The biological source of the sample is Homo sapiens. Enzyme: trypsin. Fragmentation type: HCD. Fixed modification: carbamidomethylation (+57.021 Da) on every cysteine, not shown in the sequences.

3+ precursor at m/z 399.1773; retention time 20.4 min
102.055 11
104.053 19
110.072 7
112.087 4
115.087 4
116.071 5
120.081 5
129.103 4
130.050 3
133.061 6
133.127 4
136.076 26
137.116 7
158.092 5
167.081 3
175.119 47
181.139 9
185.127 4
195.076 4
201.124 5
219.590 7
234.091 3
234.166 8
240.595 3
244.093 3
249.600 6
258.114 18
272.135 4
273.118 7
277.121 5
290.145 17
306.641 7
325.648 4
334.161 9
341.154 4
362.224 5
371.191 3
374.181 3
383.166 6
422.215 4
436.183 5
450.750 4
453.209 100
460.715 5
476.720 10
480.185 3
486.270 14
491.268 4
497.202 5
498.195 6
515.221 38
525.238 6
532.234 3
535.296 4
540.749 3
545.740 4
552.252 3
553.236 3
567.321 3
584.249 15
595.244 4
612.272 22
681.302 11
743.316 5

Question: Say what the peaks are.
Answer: 104.05 [immonium M]; 112.09 [immonium R-17]; 136.08 [immonium Y]; 158.09 [y_1-17]; 175.12 [y_1]; 244.09 [b_2]; 249.60 [b_4-17^2+]; 258.11 [b_4^2+]; 272.14 [y_2-18]; 273.12 [y_2-17]; 290.15 [y_2]; 306.64 [b_5^2+]; 341.15 [y_5^2+]; 383.17 [b_3-17]; 436.18 [y_3-17]; 453.21 [y_3]; 476.72 [y_7^2+]; 498.20 [b_4-17]; 515.22 [b_4]; 532.23 [y_8-17^2+]; 540.75 [y_8^2+]; 584.25 [y_4]; 595.24 [b_5-17]; 612.27 [b_5]; 681.30 [y_5]; 743.32 [b_6]

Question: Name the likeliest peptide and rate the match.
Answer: DQRDPMYDR
Reliability: near certain

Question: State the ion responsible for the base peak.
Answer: The peak at m/z 453.209 comes from y_3, that is, the last 3 residues (YDR), charge 1+.

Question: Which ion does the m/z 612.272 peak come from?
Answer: The identity of the m/z 612.272 peak is b_5: the first 5 residues (DQRDP), charge 1+.

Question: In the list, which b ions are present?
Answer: b2, b4, b5 and b6.